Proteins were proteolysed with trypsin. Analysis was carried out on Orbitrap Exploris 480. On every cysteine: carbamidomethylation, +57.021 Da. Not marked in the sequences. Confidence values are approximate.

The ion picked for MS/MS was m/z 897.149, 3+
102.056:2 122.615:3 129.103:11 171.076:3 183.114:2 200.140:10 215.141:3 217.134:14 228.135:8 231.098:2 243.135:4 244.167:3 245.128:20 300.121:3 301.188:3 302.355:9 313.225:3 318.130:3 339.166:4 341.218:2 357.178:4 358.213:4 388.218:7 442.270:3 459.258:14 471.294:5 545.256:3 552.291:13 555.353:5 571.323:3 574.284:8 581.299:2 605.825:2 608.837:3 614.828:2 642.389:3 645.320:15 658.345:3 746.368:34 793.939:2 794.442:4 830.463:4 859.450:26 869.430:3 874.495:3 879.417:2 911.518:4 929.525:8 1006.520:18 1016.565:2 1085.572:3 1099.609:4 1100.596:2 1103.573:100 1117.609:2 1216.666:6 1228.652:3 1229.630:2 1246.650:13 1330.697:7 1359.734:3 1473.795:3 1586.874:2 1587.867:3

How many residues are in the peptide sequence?
Its length is 26 residues.

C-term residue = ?
The residue is lysine (K).

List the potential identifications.
AKIELSSTVSTEINLPFITADASGPK
Probability: 0.99
Competing matches: none close

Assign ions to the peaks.
102.056 -> imm E, 129.103 -> y1-H2O, 183.114 -> b2-NH3, 200.140 -> b2, 215.141 -> int(IT), 217.134 -> int(PF-CO), 228.135 -> int(IN), 231.098 -> int(TE), 243.135 -> int(IE), 244.167 -> y2, 245.128 -> int(PF), 300.121 -> int(STE-H2O), 301.188 -> y3, 313.225 -> b3, 318.130 -> int(STE), 339.166 -> int(EIN-H2O), 341.218 -> int(INL), 357.178 -> int(EIN), 358.213 -> int(LPF), 388.218 -> y4, 442.270 -> b4, 459.258 -> y5, 552.291 -> y11^2, 555.353 -> b5, 574.284 -> y6, 608.837 -> y12^2, 614.828 -> b12-H2O^2, 642.389 -> b6, 645.320 -> y7, 746.368 -> y8, 793.939 -> b15^2, 830.463 -> b8, 859.450 -> y9, 911.518 -> b9-H2O, 929.525 -> b9, 1006.520 -> y10, 1016.565 -> b10, 1085.572 -> y11-H2O, 1099.609 -> b11-H2O, 1100.596 -> b11-NH3, 1103.573 -> y11, 1117.609 -> b11, 1216.666 -> y12, 1228.652 -> b12-H2O, 1229.630 -> b12-NH3, 1246.650 -> b12, 1330.697 -> y13, 1359.734 -> b13, 1473.795 -> b14, 1586.874 -> b15, 1587.867 -> b15 13C

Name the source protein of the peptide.
Import motor subunit, mitochondrial (SSC1, P0CS90), residues 292 to 317.

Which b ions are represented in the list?
b2, b3, b4, b5, b6, b8, b9, b10, b11, b12, b13, b14 and b15.